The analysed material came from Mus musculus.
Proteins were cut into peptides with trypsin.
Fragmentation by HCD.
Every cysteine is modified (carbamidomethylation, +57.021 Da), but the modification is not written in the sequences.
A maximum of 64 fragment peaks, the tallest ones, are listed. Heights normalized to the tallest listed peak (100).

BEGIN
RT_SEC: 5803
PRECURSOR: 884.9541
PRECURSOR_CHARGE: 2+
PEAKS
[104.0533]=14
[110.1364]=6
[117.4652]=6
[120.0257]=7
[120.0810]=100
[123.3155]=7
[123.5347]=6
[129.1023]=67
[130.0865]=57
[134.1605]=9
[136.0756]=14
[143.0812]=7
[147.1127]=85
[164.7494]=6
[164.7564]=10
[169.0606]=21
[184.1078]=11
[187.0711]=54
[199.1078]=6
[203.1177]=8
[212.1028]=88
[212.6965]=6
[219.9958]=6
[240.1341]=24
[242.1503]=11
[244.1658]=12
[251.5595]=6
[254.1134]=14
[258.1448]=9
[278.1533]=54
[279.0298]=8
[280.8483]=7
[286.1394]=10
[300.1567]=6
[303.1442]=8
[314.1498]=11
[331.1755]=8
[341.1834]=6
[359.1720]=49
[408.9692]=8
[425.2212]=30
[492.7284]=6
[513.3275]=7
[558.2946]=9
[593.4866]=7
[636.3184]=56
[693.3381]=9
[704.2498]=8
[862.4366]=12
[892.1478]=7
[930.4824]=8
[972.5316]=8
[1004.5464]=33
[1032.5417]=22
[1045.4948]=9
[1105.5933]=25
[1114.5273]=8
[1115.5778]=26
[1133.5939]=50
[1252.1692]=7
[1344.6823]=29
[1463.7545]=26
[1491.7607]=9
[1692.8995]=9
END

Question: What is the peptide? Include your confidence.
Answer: EGVSGLYRGITPNFMK - 99%

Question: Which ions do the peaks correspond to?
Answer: Imm-M at 104.0533 | Imm-F at 120.0810 | y(1)-H2O+ at 129.1023 | y(1)-NH3+ at 130.0865 | Imm-Y at 136.0756 | y(1)+ at 147.1127 | b(2)-H2O+ at 169.0606 | PN-CO internal at 184.1078 | b(2)+ at 187.0711 | TP internal at 199.1078 | PN internal at 212.1028 | a(3)+ at 258.1448 | y(2)+ at 278.1533 | b(3)+ at 286.1394 | PNF internal at 359.1720 | y(3)+ at 425.2212 | b(11)-H2O++ at 558.2946 | y(5)+ at 636.3184 | b(8)+ at 862.4366 | a(10)+ at 1004.5464 | b(10)+ at 1032.5417 | a(11)+ at 1105.5933 | b(11)-H2O+ at 1115.5778 | b(11)+ at 1133.5939 | b(13)+ at 1344.6823 | a(14)+ at 1463.7545 | b(14)+ at 1491.7607

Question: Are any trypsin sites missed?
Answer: Yes, 1: after R8.